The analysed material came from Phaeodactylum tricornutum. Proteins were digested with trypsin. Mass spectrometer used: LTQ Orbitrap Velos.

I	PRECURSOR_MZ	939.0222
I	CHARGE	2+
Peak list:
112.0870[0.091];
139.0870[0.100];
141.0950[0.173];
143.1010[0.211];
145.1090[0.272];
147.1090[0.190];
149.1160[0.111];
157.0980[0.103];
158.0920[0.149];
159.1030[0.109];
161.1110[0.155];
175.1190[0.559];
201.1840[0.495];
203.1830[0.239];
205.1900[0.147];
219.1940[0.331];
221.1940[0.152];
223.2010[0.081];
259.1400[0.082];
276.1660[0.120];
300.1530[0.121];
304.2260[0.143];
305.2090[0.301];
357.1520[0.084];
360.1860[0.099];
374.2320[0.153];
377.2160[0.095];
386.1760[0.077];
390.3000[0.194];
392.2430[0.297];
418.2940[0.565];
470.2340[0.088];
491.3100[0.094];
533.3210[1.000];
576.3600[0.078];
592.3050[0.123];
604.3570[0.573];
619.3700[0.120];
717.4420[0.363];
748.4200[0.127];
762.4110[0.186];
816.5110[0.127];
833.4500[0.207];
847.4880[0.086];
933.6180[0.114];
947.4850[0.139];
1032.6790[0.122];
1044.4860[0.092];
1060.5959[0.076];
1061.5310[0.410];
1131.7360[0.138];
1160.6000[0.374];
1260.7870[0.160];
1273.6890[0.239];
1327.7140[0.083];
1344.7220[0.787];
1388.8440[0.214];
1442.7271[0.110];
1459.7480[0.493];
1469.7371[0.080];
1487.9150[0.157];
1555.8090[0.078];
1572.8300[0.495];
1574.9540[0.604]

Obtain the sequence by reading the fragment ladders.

Precursor: m/z 939.0222; charge: 2+; neutral mass: 1876.030 Da.

In the y series, reading runs from the C-terminus and begins at water plus a proton (19.018):
y1 175.1190: +156.1012 = R
y2 276.1660: +101.0470 = T
y3 377.2160: +101.0500 = T
y5 592.3050: +215.0890 = perhaps N + T, or Q + S (order unknown)
y7 762.4110: +170.1060 = perhaps A + V, or G + L/I (order unknown)
y8 833.4500: +71.0390 = A
y9 947.4850: +114.0350 = N
y10 1061.5310: +114.0460 = N
y11 1160.6000: +99.0690 = V
y12 1273.6890: +113.0890 = L/I
y13 1344.7220: +71.0330 = A
y14 1459.7480: +115.0260 = D
From: last y ion; to: whole peptide (MH+); difference: 417.29 = L/I with the terminal +304.21

b series, read from the N-terminus, beginning at a proton (1.007):
b1 418.2940: +417.2867 = L/I with the terminal +304.21
b2 533.3210: +115.0270 = D
b3 604.3570: +71.0360 = A
b4 717.4420: +113.0850 = L/I
b5 816.5110: +99.0690 = V

These singly charged ions give only part of the sequence: [iTRAQ8plex]-LDALVNNA<170.1060><215.0890>TTR. Each L may be isoleucine.

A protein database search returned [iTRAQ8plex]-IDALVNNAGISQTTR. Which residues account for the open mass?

GI accounts for the 170.1060 gap (calc. 170.106).
SQ accounts for the 215.0890 gap (calc. 215.091).
Calculated mass 1876.032 Da; observed 1876.030 Da.

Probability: 0.99
Interpreted peaks:
y1+: 175.1190
y2+: 276.1660
y3+: 377.2160
y5+: 592.3050
y7+: 762.4110
y8+: 833.4500
y9+: 947.4850
y10+: 1061.5310
y11+: 1160.6000
y12+: 1273.6890
y13+: 1344.7220
y14+: 1459.7480
b1+: 418.2940
b2+: 533.3210
b3+: 604.3570
b4+: 717.4420
b5+: 816.5110
y1-NH3+: 158.0920
y2-NH3+: 259.1400
y3-NH3+: 360.1860
y13-NH3+: 1327.7140
y14-NH3+: 1442.7271
a1+: 390.3000
a3+: 576.3600
int(DAL): 300.1530
int(NNAG): 357.1520
immonium R-NH3: 112.0870